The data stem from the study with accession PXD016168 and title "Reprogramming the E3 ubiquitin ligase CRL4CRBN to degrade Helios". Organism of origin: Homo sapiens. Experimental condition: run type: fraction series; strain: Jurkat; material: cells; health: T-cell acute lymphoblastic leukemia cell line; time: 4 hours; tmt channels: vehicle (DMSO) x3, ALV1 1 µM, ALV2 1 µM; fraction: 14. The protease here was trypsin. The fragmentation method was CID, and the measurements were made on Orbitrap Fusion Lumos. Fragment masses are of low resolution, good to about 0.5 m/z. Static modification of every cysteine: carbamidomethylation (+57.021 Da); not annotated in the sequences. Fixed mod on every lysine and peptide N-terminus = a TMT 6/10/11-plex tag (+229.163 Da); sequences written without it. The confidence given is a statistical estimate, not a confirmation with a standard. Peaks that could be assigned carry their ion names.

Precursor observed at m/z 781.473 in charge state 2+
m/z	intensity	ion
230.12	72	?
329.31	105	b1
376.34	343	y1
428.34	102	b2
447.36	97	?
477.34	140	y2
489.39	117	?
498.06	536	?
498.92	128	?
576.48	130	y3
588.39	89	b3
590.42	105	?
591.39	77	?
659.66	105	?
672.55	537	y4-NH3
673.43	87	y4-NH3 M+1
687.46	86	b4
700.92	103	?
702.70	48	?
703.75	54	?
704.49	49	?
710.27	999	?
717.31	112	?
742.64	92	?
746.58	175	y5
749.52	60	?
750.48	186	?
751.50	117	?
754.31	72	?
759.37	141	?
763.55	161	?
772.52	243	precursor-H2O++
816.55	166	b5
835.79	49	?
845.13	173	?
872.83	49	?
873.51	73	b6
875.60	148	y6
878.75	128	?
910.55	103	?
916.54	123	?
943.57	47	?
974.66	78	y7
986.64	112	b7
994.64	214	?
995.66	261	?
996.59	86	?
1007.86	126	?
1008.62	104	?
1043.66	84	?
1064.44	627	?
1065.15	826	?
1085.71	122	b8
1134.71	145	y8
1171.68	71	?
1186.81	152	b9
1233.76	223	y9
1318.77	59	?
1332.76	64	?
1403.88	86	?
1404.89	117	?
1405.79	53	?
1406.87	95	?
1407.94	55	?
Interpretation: VVCVEGIVTK (prob. 0.99)
Modified residues: only the fixed ones | Molecular formula: C64[13C]8H126N14[15N]2O19S | Monoisotopic mass: 1560.9315 Da | Protein: DNA replication licensing factor MCM3 (MCM3, P25205) | Location: 124-133 | Organism: Homo sapiens | Precursor neutral mass: 1560.931 Da